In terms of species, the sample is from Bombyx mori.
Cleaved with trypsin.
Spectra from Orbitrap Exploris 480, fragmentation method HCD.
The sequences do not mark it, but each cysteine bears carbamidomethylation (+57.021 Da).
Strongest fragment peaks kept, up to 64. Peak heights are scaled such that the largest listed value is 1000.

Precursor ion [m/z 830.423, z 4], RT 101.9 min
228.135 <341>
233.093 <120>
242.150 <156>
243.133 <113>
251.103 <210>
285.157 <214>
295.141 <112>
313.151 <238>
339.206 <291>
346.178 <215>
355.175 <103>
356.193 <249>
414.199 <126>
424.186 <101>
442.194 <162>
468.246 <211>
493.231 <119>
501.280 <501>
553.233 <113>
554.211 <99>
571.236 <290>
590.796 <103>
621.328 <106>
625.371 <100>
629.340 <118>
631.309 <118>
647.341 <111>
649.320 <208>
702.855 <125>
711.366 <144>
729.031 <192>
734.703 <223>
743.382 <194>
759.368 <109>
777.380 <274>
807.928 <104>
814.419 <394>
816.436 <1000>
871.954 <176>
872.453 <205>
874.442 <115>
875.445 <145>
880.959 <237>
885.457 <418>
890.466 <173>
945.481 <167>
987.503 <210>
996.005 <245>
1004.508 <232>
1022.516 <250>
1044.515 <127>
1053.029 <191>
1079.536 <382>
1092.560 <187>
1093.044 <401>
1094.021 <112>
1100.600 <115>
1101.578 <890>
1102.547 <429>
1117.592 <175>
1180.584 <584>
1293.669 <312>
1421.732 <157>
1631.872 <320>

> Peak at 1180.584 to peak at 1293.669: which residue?
The gap is 113.085, which matches leucine or isoleucine (L/I), residue mass 113.084.

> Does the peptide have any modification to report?
No modifications to list.

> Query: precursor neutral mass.
Evaluating 4 × (m/z − 1.00728) gives 3317.663 Da.

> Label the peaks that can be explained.
internal-VQ: 228.135
b2-H2O: 233.093
internal-QI: 242.150
internal-LE: 243.133
b2: 251.103
internal-GVQ: 285.157
internal-PNT-H2O: 295.141
internal-PNT: 313.151
internal-PLQ: 339.206
b3-H2O: 346.178
internal-QIN: 356.193
internal-EGVQ: 414.199
internal-PNTE: 442.194
internal-EPLQ: 468.246
b4: 493.231
y4: 501.280
internal-PNTEE: 571.236
y11 2+: 590.796
a6: 621.328
y5: 629.340
b6-H2O: 631.309
y12 2+: 647.341
b6: 649.320
y13-NH3 2+: 702.855
y13 2+: 711.366
y20 3+: 734.703
y6: 743.382
b7-H2O: 759.368
b7: 777.380
y15-NH3 2+: 807.928
y7: 814.419
y15 2+: 816.436
y16-H2O 2+: 871.954
b8-H2O: 872.453
y16 2+: 880.959
y8: 885.457
b8: 890.466
y17 2+: 945.481
y18 2+: 996.005
b9: 1004.508
y9: 1022.516
y19-NH3 2+: 1044.515
y19 2+: 1053.029
y10: 1079.536
y20-NH3 2+: 1093.044
b10: 1117.592
y11: 1180.584
y12: 1293.669
y13: 1421.732
y15: 1631.872

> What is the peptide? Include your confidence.
#1 YSLEGVQINLPNTEEPLQITGHAANQPQTR, probability 0.99

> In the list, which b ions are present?
b2, b4, b6, b7, b8, b9 and b10.

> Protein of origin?
Apolipophorins (A0A8R2AHC4), residues 1134 to 1163; it is shared, with other genes numbering 2.